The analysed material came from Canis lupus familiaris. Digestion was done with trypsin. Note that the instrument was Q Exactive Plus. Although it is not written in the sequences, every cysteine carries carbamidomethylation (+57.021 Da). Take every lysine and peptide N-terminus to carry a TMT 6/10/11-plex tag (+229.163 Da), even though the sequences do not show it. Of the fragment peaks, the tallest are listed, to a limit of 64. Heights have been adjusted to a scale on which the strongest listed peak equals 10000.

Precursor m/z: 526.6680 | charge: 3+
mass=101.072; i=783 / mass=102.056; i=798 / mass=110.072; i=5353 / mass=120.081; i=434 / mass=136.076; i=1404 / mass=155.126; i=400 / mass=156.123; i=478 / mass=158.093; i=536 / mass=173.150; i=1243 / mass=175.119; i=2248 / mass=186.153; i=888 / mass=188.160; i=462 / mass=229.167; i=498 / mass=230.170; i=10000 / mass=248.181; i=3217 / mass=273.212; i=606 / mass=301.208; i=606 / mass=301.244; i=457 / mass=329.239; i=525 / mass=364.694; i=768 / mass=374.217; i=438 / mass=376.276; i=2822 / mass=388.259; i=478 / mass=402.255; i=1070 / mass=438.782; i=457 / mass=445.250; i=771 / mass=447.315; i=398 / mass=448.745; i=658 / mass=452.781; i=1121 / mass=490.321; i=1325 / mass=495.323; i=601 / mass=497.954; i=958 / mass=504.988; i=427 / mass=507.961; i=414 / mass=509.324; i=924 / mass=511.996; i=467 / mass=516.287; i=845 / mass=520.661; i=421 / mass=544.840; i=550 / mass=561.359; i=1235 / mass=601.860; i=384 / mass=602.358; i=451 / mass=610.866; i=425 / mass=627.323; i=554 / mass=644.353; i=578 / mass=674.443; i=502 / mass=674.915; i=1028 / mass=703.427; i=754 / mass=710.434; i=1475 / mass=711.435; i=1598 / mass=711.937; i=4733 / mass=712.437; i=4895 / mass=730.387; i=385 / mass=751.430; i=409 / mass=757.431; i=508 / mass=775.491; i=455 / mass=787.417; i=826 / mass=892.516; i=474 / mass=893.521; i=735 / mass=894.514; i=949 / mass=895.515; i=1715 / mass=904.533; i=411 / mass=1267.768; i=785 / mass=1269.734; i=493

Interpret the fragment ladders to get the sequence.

The precursor ion at m/z 526.6680 carries charge 3+, so its neutral mass is 1576.982 Da.

The y series goes from the C-terminus, and its starting value is water plus a proton (19.018):
y1 376.276: +357.258 = K(+229.16)
y2 490.321: +114.045 = N
y3 561.359: +71.038 = A
y4 674.443: +113.084 = L/I
y5 775.491: +101.048 = T
Delta (MH+ - last y): 802.50 = a gap, not read here

Sequence with mass gaps: (802.50 Da)TLANK. Mass does not tell L from I, so L stands for either.

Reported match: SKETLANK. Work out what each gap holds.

[TMT6plex]-SK[TMT6plex]E weighs 802.495, for the gap of 802.50.
The whole peptide comes to 1576.976 Da, against 1576.982 measured.

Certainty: 98%
Annotated peaks: 102.056 imm(E); 230.170 tag ion; 376.276 y1; 402.255 b3^2; 452.781 b4^2; 490.321 y2; 509.324 b5^2; 520.661 prec-H2O^3; 544.840 b6^2; 561.359 y3; 601.860 b7^2; 602.358 b7^2 iso1; 674.443 y4; 775.491 y5